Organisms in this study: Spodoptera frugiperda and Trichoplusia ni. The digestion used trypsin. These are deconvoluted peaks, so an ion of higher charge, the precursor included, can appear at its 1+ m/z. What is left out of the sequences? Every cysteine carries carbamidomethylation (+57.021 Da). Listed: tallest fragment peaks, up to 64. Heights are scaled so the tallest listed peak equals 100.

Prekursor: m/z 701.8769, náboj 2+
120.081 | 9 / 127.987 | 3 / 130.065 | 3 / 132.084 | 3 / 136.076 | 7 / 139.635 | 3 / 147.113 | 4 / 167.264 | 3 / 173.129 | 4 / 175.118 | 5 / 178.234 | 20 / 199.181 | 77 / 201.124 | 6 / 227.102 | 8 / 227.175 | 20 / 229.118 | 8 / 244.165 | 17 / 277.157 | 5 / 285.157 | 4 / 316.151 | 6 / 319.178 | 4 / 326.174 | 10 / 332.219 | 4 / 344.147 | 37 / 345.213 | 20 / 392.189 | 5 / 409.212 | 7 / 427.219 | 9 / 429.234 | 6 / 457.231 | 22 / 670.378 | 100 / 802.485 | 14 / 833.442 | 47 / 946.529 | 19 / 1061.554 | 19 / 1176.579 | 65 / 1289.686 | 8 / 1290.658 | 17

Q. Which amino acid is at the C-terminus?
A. K (lysine).

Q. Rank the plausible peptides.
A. ILDDLYPEVTPK
Confidence: very high, 99%

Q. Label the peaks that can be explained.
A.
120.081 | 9 [n/a] / 127.987 | 3 [n/a] / 130.065 | 3 [n/a] / 132.084 | 3 [n/a] / 136.076 | 7 [immonium Y] / 139.635 | 3 [n/a] / 147.113 | 4 [y1] / 167.264 | 3 [n/a] / 173.129 | 4 [internal VT-28] / 175.118 | 5 [n/a] / 178.234 | 20 [n/a] / 199.181 | 77 [a2] / 201.124 | 6 [internal VT] / 227.102 | 8 [internal PE] / 227.175 | 20 [b2] / 229.118 | 8 [internal LD] / 244.165 | 17 [y2] / 277.157 | 5 [internal LY] / 285.157 | 4 [n/a] / 316.151 | 6 [n/a] / 319.178 | 4 [n/a] / 326.174 | 10 [internal PEV] / 332.219 | 4 [n/a] / 344.147 | 37 [internal LDD] / 345.213 | 20 [y3] / 392.189 | 5 [n/a] / 409.212 | 7 [n/a] / 427.219 | 9 [internal PEVT] / 429.234 | 6 [a4] / 457.231 | 22 [b4] / 670.378 | 100 [y6] / 802.485 | 14 [n/a] / 833.442 | 47 [y7] / 946.529 | 19 [y8] / 1061.554 | 19 [y9] / 1176.579 | 65 [y10] / 1289.686 | 8 [n/a] / 1290.658 | 17 [n/a]

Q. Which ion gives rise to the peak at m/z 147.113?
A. The ion at m/z 147.113 is y1, corresponding to the last residue (K), charge 1+.

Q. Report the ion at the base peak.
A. Peak m/z 670.378 -> y6: the last 6 residues (PEVTPK), charge 1+.